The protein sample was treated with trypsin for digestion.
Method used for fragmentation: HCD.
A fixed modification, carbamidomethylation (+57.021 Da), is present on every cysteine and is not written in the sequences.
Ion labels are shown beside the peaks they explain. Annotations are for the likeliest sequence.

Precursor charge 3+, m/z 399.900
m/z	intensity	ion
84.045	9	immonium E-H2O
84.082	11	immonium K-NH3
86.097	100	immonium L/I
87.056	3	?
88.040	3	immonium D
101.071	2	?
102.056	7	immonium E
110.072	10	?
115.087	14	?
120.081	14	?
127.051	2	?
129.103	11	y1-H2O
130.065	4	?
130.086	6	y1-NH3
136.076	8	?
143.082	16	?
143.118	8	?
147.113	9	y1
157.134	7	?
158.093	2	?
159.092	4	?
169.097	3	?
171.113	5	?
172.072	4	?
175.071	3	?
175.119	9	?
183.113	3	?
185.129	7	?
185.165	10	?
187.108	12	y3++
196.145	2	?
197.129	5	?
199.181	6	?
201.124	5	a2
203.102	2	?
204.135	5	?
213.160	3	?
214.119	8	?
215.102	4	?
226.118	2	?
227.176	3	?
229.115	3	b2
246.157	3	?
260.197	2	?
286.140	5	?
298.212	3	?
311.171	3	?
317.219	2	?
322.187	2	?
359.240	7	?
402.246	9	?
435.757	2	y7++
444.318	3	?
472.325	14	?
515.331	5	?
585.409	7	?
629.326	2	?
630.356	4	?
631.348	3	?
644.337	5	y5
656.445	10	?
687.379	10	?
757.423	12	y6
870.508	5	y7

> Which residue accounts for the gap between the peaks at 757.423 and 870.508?
The gap equals 113.085 and corresponds to leucine or isoleucine (L/I), which has a residue mass of 113.084.

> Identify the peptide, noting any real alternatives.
{"LDVILDRPEK": "99%"}
Probably co-isolated: AAALLLAR [z=2] - b2 = 143.08, y1 = 175.12, b3 = 214.12, y2 = 246.16, y3 = 359.24, y4 = 472.33, y5 = 585.41, y6 = 656.45